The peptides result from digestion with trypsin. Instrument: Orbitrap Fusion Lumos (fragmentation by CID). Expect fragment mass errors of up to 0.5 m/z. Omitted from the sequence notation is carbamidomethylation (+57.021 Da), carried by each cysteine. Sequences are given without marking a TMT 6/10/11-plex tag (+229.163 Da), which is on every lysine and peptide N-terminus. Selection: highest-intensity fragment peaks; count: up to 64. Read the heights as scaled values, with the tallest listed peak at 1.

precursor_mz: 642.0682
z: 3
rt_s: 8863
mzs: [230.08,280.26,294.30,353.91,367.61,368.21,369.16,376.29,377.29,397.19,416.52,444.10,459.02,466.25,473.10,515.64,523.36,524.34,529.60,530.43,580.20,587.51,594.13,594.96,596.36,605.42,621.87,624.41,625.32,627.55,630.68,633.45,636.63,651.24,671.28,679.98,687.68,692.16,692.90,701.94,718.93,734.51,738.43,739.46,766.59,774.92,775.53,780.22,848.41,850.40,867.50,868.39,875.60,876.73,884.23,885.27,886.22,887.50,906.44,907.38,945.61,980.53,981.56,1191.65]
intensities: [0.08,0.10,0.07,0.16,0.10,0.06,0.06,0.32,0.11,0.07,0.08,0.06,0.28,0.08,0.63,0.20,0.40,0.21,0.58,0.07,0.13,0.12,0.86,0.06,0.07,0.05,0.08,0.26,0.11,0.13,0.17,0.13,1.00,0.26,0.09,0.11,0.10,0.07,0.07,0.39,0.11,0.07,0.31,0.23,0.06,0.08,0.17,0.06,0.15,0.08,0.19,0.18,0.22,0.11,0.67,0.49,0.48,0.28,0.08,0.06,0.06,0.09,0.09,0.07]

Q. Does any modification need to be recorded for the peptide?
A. No, none.

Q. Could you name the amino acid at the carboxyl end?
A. It is lysine (K).

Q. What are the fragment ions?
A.
ion	m/z
b1++	294.30
y1	376.29
y1 isotope	377.29
b3++	416.52
b4++	473.10
y2	523.36
b5++	529.60
b1	587.51
b6++	594.13
y3	624.41
y3 isotope	625.32
b7++	651.24
b2	734.51
y4	738.43
b9++	774.92
y5-NH3	850.40
y5	867.50
y6	980.53

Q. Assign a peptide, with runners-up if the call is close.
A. KFPLLENTFK
Conf.: confident, 99%

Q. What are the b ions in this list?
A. b1, b2, b3, b4, b5, b6, b7 and b9.

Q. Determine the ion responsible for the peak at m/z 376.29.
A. Identity of m/z 376.29: y1 - the last residue (K), charge 1+.

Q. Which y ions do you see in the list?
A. y1, y2, y3, y4, y5 and y6.